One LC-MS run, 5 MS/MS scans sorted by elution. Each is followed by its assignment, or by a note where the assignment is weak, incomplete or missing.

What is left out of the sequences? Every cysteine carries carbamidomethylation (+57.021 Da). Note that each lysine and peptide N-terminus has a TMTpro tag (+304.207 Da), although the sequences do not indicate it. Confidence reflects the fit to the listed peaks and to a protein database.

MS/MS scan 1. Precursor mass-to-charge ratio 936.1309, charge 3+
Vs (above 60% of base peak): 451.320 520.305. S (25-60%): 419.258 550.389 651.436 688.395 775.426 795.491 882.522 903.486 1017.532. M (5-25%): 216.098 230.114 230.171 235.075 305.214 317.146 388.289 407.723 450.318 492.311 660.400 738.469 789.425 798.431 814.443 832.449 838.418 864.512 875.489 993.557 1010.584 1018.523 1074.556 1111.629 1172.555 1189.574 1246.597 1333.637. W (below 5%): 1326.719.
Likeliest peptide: NTPASGANGDGSM(ox)SQTQSGSTVK
P(correct): 99%
Backbone bonds with an ion: 20 of 22
Species: Achromobacter lyticus
Cleavage: one end was not made by the enzyme
Fragment annotation: 216.098 SQ internal, 230.114 QT internal, 235.075 SM(ox) internal, 305.214 cleaved tag, 317.146 SQT internal, 419.258 b1, 451.320 y1, 492.311 a2, 520.305 b2, 550.389 y2, 651.436 y3, 660.400 a4, 688.395 b4, 738.469 y4, 775.426 b5, 795.491 y5, 814.443 b6-H2O, 832.449 b6, 864.512 y6-H2O, 875.489 a7, 882.522 y6, 903.486 b7, 993.557 y7-NH3, 1010.584 y7, 1017.532 b8, 1074.556 b9, 1111.629 y8, 1172.555 b10-NH3, 1189.574 b10, 1246.597 b11, 1326.719 y10, 1333.637 b12

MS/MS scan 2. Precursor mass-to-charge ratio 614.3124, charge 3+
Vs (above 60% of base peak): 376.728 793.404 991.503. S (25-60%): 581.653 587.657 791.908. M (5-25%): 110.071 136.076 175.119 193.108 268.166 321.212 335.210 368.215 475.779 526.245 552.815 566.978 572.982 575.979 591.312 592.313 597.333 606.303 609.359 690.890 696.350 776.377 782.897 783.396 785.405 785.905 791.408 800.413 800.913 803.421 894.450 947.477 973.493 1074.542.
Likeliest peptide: RAHT(ph)PTPGIYMGR
P(correct): 99%
Backbone bonds with an ion: 7 of 12
Species: Homo sapiens
Fragment annotation: 110.071 imm(H), 136.076 imm(Y), 175.119 y1, 268.166 PGI internal, 335.210 b3^2+, 376.728 b4-H3PO4^2+, 475.779 b6-H3PO4^2+, 526.245 y4, 552.815 b8-H3PO4^2+, 581.653 p-H3PO4^3+, 606.303 y11-H3PO4^2+, 609.359 b9-H3PO4^2+, 690.890 b10-H3PO4^2+, 696.350 y6, 776.377 y7-NH3, 793.404 y7, 894.450 y8, 947.477 b5, 973.493 y9-H2O, 991.503 y9, 1074.542 y10-H3PO4

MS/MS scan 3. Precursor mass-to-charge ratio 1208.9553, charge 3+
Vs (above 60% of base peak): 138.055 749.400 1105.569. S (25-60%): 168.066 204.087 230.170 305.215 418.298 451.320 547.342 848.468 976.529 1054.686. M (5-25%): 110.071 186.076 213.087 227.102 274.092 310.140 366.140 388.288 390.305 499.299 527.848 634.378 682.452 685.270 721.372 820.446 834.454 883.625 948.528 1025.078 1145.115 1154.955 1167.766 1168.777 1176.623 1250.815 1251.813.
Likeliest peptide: IESDVQEPT(ph)EPEDDLDIM(ox)LGNKK at M+1
P(correct): 90%
Backbone bonds with an ion: 11 of 22
Species: Homo sapiens
Fragment annotation: 227.102 EP internal, 305.215 cleaved tag, 390.305 a1, 418.298 b1, 451.320 y1, 527.848 y4^2+, 547.342 b2, 634.378 b3, 685.270 PEDDLD internal, 749.400 b4, 848.468 b5, 883.625 y2, 948.528 a6, 976.529 b6, 1054.686 y4, 1105.569 b7, 1167.766 y5, 1168.777 y5 iso1, 1250.815 y6-CH4SO, 1251.813 y6-CH4SO iso1

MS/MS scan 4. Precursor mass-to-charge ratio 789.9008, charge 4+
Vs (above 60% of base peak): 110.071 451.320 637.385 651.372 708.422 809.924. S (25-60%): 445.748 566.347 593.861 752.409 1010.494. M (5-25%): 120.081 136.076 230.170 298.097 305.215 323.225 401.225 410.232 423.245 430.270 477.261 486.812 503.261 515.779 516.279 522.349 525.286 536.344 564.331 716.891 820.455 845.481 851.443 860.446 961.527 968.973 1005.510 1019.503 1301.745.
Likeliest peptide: DRVAILVDDMADTCGTICHAADK at M+1
P(correct): 99%
Backbone bonds with an ion: 17 of 22
Fragment annotation: 110.071 imm(H), 298.097 CH internal, 305.215 cleaved tag, 423.245 y5^2+, 430.270 b5^2+, 451.320 y1, 486.812 b6^2+, 503.261 y6^2+, 536.344 b7^2+, 566.347 y2, 593.861 b8^2+, 637.385 y3, 651.372 b9^2+, 708.422 y4, 716.891 b10^2+, 752.409 b11^2+, 809.924 b12^2+, 845.481 y5, 851.443 b13-H2O^2+, 860.446 b13^2+, 968.973 b15^2+, 1005.510 y6, 1010.494 b16-H2O^2+, 1019.503 b16^2+, 1301.745 b9

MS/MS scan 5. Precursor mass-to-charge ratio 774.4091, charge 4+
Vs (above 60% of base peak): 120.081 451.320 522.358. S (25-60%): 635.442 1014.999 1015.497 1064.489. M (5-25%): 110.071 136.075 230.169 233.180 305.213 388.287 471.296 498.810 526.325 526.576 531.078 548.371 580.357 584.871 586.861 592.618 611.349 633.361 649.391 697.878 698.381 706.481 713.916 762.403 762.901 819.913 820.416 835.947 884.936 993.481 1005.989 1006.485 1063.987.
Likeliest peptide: KTS(ph)LFEEDEEDDLFAIAK at M+2
P(correct): 75%
Lower-ranked matches: KT(ph)SLFEEDEEDDLFAIAK at M+2 (confidence 20%)
Species: Homo sapiens
Fragment annotation for the leading candidate: 120.081 imm(F), 305.213 cleaved tag, 451.320 y1, 522.358 y2, 633.361 b5^2+, 635.442 y3, 697.878 b6^2+, 698.381 b6^2+ iso1, 706.481 y4, 762.403 b7^2+, 762.901 b7^2+ iso1, 819.913 b8^2+, 820.416 b8^2+ iso1, 1014.999 b12-H3PO4^2+, 1015.497 b12-H3PO4^2+ iso1, 1063.987 b12^2+, 1064.489 b12^2+ iso1

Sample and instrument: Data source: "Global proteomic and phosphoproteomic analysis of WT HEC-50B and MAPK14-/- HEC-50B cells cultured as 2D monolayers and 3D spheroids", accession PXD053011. Derived from Homo sapiens. Digestion enzyme: trypsin. MS instrument: Orbitrap Exploris 480 | fragmentation: HCD.